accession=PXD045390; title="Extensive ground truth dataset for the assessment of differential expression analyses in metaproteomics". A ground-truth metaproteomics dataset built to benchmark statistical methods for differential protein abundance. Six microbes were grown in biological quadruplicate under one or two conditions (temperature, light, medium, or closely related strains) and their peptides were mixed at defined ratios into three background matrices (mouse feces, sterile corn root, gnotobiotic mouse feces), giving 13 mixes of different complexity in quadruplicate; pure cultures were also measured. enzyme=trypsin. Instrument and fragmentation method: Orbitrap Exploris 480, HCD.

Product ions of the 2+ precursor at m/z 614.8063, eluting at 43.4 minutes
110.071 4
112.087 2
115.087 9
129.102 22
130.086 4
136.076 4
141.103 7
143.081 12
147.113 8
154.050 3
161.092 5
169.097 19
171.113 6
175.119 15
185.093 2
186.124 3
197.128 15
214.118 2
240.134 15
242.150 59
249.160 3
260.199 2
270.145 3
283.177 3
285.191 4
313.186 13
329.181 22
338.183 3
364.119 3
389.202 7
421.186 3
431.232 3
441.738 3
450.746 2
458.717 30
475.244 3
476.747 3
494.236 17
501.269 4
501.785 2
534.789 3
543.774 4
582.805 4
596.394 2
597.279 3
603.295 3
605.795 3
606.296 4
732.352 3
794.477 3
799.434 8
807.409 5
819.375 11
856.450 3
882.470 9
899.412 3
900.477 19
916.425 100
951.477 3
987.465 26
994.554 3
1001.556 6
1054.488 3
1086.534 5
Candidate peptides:
- AAVAPSEQHYR [99%]
Modifications: none
Chemical formula: C53H81N17O17
Monoisotopic mass: 1227.5996 Da
Precursor error: -1.3 ppm
Explained intensity: 64%
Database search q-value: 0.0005
Cleavage: one end was not made by the enzyme
Peak assignments: 110.071 immonium H; 112.087 immonium R-NH3; 115.087 a2; 136.076 immonium Y; 141.103 internal AP-CO; 143.081 b2; 169.097 internal AP; 171.113 internal AV; 175.119 y1; 185.093 internal PS; 242.150 b3; 285.191 a4; 313.186 b4; 338.183 y2; 458.717 y7++; 475.244 y3; 494.236 y8++; 543.774 y9++; 603.295 y4; 605.795 p-H2O++; 606.296 p-NH3++; 732.352 y5; 819.375 y6; 899.412 y7-NH3; 916.425 y7; 987.465 y8; 1054.488 b10; 1086.534 y9